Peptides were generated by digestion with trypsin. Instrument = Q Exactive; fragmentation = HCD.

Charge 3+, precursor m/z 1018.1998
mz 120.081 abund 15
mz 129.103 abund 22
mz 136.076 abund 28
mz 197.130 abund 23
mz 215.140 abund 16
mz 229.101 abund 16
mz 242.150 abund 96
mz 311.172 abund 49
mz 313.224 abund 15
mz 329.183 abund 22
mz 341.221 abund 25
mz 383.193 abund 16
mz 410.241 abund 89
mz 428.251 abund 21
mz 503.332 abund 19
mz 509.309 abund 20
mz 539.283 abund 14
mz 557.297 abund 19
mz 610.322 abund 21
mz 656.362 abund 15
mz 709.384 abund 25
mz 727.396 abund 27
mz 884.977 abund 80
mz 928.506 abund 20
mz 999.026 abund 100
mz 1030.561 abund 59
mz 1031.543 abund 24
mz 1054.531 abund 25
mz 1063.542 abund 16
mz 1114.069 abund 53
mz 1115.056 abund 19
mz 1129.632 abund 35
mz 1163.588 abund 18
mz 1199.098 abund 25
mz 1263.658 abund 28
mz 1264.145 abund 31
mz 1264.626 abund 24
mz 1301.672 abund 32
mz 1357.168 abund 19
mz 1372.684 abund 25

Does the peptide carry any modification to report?
None.

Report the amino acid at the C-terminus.
Arginine, R.

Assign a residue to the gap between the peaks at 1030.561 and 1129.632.
The gap is 99.071, which matches valine (V), residue mass 99.068.

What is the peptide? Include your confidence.
1. AAVVSVEAVTEPMPVSLAGDVPDVTDKVTR: 99%

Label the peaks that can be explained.
| m/z | ion |
|---|---|
| 503.332 | y4+ |
| 1030.561 | y9+ |
| 1129.632 | y10+ |
| 1301.672 | y12+ |
| 1372.684 | y13+ |
| 884.977 | y17++ |
| 999.026 | y19++ |
| 1063.542 | y20++ |
| 1114.069 | y21++ |
| 1163.588 | y22++ |
| 1199.098 | y23++ |
| 1263.658 | y24++ |
| 242.150 | b3+ |
| 341.221 | b4+ |
| 428.251 | b5+ |
| 656.362 | b7+ |
| 727.396 | b8+ |
| 1054.531 | y20-H2O++ |
| 410.241 | b5-H2O+ |
| 509.309 | b6-H2O+ |
| 709.384 | b8-H2O+ |
| 313.224 | a4+ |
| 197.130 | int PV |
| 229.101 | int PM |
| 329.183 | int SLAG |

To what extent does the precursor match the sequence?
theoretical_mz=1018.2005; error=-0.7 ppm.